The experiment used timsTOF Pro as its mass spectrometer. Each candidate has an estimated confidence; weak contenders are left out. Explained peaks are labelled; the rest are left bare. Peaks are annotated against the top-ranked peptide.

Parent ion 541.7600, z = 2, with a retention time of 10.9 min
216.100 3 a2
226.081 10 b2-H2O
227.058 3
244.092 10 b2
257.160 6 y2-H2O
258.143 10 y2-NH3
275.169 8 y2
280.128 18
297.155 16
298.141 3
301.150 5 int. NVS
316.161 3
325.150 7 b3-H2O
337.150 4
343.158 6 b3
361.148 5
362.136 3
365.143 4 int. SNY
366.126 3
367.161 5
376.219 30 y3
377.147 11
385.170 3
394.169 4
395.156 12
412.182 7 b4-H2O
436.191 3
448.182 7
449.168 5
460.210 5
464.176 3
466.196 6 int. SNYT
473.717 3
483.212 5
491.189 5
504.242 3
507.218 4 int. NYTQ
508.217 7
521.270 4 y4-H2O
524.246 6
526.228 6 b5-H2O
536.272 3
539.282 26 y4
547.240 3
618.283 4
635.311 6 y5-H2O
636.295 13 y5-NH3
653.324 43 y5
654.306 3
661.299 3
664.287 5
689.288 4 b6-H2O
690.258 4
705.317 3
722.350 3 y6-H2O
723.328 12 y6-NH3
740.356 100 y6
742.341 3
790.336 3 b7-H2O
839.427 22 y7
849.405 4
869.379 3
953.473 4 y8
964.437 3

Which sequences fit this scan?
{"ENVSNYTQK": 0.99}

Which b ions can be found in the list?
b2 and b3.

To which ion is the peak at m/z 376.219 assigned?
Ion: y3. m/z: 376.219. Corresponds to the last 3 residues (TQK), charge 1+.

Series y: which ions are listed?
y2, y3, y4, y5, y6, y7 and y8.